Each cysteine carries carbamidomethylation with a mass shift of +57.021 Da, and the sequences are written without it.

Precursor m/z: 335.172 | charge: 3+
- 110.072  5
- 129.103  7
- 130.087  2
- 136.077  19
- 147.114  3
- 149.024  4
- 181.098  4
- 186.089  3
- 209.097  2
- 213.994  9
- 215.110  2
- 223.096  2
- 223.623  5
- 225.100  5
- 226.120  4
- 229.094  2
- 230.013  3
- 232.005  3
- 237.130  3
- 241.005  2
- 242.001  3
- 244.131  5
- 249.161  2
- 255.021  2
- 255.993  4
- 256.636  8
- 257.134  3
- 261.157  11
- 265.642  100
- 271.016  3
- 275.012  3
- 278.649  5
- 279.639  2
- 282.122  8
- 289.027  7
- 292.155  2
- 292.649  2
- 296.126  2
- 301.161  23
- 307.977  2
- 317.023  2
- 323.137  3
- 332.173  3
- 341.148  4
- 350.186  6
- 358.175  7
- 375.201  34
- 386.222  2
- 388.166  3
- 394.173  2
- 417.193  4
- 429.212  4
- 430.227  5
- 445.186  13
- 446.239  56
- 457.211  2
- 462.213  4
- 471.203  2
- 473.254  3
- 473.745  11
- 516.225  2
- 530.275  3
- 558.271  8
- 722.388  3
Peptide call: GSHYIANNK (99%)
PTMs: none
Formula: C43H66N14O14
Theoretical neutral mass: 1002.4883 Da
Share of listed intensity explained: 49%
Bonds covered: 8 of 8
Stretches of unproven order: none
Identified fragments:
imm H: 110.07
y1-H2O: 129.10
y1-NH3: 130.09
imm Y: 136.08
y1: 147.11
int. AN: 186.09
y4-NH3²⁺: 215.11
b4²⁺: 223.10
y4²⁺: 223.62
int. SH: 225.10
int. NN: 229.09
y2-NH3: 244.13
y2: 261.16
b5²⁺: 279.64
b3: 282.12
y3-NH3: 358.18
y3: 375.20
int. SHY: 388.17
a4: 417.19
y4-NH3: 429.21
y7²⁺: 430.23
b4: 445.19
y4: 446.24
y8²⁺: 473.75
a5: 530.28
b5: 558.27
y6: 722.39

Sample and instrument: The sample derives from Homo sapiens. Digest: trypsin. The fragmentation method was HCD.